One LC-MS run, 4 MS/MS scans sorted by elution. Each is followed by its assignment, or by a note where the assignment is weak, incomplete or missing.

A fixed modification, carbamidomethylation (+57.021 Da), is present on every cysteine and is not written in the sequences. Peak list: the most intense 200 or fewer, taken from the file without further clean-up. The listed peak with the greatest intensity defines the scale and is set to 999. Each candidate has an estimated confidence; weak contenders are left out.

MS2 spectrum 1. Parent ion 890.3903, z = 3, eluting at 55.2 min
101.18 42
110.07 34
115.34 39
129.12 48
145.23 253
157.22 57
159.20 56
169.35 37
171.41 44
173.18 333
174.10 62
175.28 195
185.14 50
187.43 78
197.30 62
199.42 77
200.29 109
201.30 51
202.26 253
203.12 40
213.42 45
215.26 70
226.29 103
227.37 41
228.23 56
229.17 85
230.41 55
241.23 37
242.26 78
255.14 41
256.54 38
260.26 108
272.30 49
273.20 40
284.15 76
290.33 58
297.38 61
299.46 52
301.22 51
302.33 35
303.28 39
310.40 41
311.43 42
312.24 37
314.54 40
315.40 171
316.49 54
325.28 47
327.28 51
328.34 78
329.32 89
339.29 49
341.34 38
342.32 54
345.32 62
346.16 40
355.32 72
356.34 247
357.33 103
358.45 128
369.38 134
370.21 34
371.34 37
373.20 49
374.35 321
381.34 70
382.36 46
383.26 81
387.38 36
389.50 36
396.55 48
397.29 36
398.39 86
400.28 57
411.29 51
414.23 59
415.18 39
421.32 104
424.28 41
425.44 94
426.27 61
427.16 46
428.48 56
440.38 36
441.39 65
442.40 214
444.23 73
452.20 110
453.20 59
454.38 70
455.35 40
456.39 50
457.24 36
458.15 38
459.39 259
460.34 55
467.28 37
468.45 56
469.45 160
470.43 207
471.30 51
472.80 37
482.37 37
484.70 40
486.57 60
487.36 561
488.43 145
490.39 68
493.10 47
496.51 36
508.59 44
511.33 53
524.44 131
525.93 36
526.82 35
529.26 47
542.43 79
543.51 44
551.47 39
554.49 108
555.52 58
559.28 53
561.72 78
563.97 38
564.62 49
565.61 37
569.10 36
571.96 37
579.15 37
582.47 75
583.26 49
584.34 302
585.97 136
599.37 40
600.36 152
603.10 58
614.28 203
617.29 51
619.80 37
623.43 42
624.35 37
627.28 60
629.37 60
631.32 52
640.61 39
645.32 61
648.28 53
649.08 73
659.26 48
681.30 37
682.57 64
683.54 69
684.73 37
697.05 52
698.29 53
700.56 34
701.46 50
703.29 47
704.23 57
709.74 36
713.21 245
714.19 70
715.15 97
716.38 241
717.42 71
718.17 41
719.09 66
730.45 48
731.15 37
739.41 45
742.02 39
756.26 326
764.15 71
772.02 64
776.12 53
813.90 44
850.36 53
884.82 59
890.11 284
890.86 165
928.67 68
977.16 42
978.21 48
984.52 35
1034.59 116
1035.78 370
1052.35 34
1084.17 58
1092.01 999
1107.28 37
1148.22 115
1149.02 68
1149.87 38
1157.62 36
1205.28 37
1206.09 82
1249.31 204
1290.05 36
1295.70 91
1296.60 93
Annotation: 175.28 is y1 +R, 421.32 is y3 +MD, 584.34 is y4 +Y, 850.36 is y6 +HE, 554.49 is y8^2+ +EQ, 1295.70 is y10 +GM, 756.26 is y12^2+ +SQ[Deamidated], 1035.78 is y18^2+, 1092.01 is y19^2+ +I, 1249.31 is y22^2+ +SNI, 173.18 is b2 +TA, 260.26 is b3 +S, 374.35 is b4 +N, 487.36 is b5 +I, 600.36 is b6 +I, 358.45 is b7^2+ +D, 716.38 is b15^2+, 356.34 is b4-H2O, 469.45 is b5-H2O, 1034.59 is b20-H2O^2+, 145.23 is a2, 459.39 is a5, 713.21 is y5 or y11^2+, 488.43 is b5 M+1, 1296.60 is y10 M+1
Best candidate: TASNIIDVSAADSQ[Deamidated]GMEQHEYMDR - 55%; TASNIIDVSAADSQGMEQ[Deamidated]HEYMDR - 40%

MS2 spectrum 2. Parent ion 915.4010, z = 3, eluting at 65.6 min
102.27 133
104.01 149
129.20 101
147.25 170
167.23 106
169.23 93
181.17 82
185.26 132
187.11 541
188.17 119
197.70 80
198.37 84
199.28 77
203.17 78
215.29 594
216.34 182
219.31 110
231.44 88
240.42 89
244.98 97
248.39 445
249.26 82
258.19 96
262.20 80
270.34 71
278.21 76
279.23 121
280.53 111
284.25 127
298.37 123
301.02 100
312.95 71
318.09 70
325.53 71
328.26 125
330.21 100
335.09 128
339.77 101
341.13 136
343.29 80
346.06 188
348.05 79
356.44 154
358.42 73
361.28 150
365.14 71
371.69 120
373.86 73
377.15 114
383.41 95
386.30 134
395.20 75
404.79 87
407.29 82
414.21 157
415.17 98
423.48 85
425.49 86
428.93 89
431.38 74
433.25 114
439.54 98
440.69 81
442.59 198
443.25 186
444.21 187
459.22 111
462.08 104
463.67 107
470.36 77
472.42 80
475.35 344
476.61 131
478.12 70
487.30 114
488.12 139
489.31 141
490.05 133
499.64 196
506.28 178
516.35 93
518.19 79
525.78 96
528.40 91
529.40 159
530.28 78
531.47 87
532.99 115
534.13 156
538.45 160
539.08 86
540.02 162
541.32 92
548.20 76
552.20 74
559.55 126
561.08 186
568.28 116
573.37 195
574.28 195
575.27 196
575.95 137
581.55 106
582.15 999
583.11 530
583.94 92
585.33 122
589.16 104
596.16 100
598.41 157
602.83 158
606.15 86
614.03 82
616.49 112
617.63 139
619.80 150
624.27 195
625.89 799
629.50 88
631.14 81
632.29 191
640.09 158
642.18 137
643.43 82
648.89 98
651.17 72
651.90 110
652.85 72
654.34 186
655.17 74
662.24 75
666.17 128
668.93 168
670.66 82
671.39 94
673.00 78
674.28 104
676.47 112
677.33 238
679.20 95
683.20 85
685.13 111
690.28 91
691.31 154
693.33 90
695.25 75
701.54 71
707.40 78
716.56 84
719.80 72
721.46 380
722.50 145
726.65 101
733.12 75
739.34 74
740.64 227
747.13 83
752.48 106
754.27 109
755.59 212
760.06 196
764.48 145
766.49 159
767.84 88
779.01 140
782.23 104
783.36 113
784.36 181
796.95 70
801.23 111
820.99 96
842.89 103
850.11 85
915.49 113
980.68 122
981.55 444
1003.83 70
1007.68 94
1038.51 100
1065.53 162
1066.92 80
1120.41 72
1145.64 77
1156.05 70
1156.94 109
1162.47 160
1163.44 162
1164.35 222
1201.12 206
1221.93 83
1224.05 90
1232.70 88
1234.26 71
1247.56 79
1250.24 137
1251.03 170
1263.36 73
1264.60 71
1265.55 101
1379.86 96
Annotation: 147.25 is y1 +K, 248.39 is y2 +T, 361.28 is y3 +I, 475.35 is y4 +N, 574.28 is y5 +V, 721.46 is y6 +F, 1065.53 is y9 +SQE, 582.15 is y10^2+ +P, 740.64 is y13^2+ +TES, 1156.05 is y20^2+, 215.29 is b2 +DV, 346.06 is b3 +M, 433.25 is b4 +S, 548.20 is b5 +D, 677.33 is b6 +E, 343.29 is y3-H2O, 1145.64 is y10-NH3, 1247.56 is b11-NH3, 187.11 is a2, 318.09 is a3, 104.01 is immonium M, 722.50 is y6 M+1
Best candidate: DVMSDETNNEETESPSQEFVNITK via the M+1 peak - 65%; DVMSDETNNEETESPSQEFVN[Deamidated]ITK - 10%; DVMSDETNNEETESPSQ[Deamidated]EFVNITK - 5%

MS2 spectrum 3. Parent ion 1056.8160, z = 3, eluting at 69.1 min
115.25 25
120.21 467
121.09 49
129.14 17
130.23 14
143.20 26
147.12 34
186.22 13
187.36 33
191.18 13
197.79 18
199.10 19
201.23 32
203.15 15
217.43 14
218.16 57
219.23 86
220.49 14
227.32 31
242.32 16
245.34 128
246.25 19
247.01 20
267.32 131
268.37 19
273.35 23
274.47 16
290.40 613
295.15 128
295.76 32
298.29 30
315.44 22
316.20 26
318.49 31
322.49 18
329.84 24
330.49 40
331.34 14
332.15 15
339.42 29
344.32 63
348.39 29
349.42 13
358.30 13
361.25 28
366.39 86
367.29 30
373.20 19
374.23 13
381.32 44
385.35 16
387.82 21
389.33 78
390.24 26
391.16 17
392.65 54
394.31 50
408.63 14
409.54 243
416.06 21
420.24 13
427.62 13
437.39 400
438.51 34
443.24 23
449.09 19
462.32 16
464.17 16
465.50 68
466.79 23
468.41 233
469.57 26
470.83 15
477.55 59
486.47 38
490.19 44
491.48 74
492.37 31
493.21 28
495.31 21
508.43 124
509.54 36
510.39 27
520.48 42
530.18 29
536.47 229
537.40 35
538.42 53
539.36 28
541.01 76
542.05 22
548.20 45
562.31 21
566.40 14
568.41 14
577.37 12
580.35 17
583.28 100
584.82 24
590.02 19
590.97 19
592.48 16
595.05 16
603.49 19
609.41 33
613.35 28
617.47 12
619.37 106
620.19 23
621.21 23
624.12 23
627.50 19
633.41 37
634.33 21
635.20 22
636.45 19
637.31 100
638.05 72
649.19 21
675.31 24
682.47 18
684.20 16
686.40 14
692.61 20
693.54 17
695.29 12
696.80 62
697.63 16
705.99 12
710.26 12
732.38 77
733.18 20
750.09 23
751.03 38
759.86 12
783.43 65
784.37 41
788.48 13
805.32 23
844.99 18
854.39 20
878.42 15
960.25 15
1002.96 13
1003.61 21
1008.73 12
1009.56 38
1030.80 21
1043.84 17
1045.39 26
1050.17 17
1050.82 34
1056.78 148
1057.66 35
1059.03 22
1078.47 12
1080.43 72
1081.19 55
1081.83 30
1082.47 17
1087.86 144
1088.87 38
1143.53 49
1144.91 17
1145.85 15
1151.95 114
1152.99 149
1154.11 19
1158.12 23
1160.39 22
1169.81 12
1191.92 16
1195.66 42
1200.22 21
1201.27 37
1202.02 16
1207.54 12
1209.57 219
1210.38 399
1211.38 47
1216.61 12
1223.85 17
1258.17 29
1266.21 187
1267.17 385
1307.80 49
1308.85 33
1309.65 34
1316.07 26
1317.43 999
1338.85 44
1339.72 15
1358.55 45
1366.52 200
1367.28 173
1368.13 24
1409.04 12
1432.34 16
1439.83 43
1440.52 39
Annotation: 381.32 is y3 +YAK, 468.41 is y4 +S, 583.28 is y5 +D, 1195.66 is y11, 1087.86 is y19^2+, 1151.95 is y20^2+ +E, 1209.57 is y21^2+ +D, 1266.21 is y22^2+ +L, 1366.52 is y24^2+ +VT, 143.20 is b2 +AA, 290.40 is b3 +F, 437.39 is b4 +F, 219.23 is b4^2+, 536.47 is b5 +V, 637.31 is b6 +T, 1338.85 is b12, 619.37 is b6-H2O, 115.25 is a2, 508.43 is a5, 120.21 is immonium F, 438.51 is b4 M+1, 469.57 is y4 M+1, 537.40 is b5 M+1, 620.19 is b6-H2O M+1, 1339.72 is b12 M+1
Best candidate: AAFFVTLDESEQGYREEDPEASIDSYAK via the M+1 peak - 85%
Molecular formula: C139H203N33O52
Organism: Mus musculus

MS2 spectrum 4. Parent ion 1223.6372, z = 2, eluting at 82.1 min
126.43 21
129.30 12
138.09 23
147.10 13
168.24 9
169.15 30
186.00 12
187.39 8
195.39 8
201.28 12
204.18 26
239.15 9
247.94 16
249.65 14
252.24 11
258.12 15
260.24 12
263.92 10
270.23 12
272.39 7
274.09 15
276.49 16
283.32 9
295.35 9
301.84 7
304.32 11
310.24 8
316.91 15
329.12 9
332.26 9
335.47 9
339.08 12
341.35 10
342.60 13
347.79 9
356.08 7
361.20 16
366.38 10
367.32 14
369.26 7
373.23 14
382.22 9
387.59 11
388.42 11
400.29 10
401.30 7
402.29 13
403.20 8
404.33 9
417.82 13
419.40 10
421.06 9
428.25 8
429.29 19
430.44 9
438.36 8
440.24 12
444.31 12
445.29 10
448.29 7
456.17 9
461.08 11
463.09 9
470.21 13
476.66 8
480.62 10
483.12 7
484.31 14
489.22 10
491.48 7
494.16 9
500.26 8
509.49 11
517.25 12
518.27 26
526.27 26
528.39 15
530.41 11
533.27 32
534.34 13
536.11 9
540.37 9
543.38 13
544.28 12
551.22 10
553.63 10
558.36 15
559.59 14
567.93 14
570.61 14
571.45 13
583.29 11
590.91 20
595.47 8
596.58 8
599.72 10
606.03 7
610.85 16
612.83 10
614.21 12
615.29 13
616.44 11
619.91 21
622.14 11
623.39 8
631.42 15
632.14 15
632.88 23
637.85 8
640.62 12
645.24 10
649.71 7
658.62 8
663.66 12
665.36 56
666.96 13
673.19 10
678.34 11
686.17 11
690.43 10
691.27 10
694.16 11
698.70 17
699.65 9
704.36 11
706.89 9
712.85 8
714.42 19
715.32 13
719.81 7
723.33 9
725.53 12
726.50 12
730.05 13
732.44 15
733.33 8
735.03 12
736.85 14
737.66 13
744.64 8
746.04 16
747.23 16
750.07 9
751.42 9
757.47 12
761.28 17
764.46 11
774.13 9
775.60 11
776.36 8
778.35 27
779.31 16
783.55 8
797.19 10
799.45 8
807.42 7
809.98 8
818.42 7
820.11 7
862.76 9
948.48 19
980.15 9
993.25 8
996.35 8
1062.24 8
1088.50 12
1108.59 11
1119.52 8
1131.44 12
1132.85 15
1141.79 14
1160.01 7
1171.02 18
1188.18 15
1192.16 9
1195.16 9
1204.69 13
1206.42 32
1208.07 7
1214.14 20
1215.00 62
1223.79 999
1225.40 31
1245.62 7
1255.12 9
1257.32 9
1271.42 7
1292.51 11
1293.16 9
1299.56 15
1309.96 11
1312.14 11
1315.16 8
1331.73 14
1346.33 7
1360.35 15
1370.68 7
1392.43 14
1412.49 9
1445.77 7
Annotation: 147.10 is y1 +K, 260.24 is y2 +I, 361.20 is y3 +T, 533.27 is y5 +GD, 665.36 is b6, 778.35 is b7 +L, 948.48 is b9 +GI, 714.42 is b14^2+, 500.26 is a5, 1214.14 is precursor-H2O^2+, 534.34 is y5 M+1, 779.31 is b7 M+1
Best candidate: GPDEEHLGILGPVIWAEVGDTIK via the M+1 peak - 90%; PGDEEHLGILGPVIWAEVGDTIK via the M+1 peak - 10%
Molecular formula: C111H173N27O35
Organism: Mus musculus

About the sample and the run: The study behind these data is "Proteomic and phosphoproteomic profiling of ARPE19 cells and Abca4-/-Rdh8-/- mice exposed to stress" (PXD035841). Organisms in this study: Homo sapiens and Mus musculus. Conditions of this sample: genotype: Abca4-/-Rdh8-/- double knockout; material: retina. Protease for the digest: trypsin. The instrument in this experiment was Orbitrap Fusion Lumos; ions were fragmented by HCD. Fragment masses are of low resolution, good to about 0.5 m/z.